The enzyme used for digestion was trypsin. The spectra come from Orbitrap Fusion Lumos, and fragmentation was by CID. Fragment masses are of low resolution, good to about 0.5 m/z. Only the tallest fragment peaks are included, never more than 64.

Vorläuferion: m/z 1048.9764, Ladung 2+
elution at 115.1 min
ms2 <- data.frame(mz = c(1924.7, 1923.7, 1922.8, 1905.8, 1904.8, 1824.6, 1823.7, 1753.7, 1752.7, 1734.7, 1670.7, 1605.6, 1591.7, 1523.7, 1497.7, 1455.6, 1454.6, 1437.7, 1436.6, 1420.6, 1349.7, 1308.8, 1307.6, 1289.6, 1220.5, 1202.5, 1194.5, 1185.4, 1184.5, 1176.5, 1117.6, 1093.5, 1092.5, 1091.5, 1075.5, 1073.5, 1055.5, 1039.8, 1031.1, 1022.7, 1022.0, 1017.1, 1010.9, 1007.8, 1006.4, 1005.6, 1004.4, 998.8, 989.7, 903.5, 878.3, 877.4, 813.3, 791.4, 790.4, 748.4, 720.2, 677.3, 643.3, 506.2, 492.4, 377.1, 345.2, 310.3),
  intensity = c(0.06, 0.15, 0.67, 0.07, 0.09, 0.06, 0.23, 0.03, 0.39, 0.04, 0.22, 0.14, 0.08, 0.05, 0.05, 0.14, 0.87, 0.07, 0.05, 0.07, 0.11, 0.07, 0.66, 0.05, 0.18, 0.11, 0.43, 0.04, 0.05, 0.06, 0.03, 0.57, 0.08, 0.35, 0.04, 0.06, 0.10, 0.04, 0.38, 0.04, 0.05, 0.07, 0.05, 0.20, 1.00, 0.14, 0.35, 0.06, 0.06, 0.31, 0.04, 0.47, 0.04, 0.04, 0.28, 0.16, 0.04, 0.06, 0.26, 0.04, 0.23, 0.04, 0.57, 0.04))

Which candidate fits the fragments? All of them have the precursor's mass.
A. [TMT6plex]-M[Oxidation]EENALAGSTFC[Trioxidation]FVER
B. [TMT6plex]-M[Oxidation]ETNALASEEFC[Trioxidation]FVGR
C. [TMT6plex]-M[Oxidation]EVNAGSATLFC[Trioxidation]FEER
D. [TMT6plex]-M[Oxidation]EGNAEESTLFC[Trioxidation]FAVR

Option D, [TMT6plex]-M[Oxidation]EGNAEESTLFC[Trioxidation]FAVR. Matched b and y fragment ions: 6 for A, 4 for B, 9 for C and 25 for D.

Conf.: highly likely
Peak assignments:
345.2: y3
492.4: y4
643.3: y5
790.4: y6
903.5: y7
1004.4: y8
1091.5: y9
1220.5: y10
1349.7: y11
1420.6: y12
1591.7: y14
377.1: b1
506.2: b2
677.3: b4
748.4: b5
877.4: b6
1006.4: b7
1093.5: b8
1194.5: b9
1307.6: b10
1454.6: b11
1605.6: b12
1752.7: b13
1823.7: b14
1922.8: b15
1073.5: y9-H2O
1202.5: y10-H2O
1075.5: b8-H2O
1176.5: b9-H2O
1289.6: b10-H2O
1436.6: b11-H2O
1437.7: b11-NH3
1734.7: b13-H2O
1904.8: b15-H2O
720.2: a5
791.4: y6 M+1
878.3: b6 M+1
1005.6: y8 M+1
1092.5: y9 M+1
1308.8: b10 M+1
1455.6: b11 M+1
1753.7: b13 M+1
1824.6: b14 M+1
1923.7: b15 M+1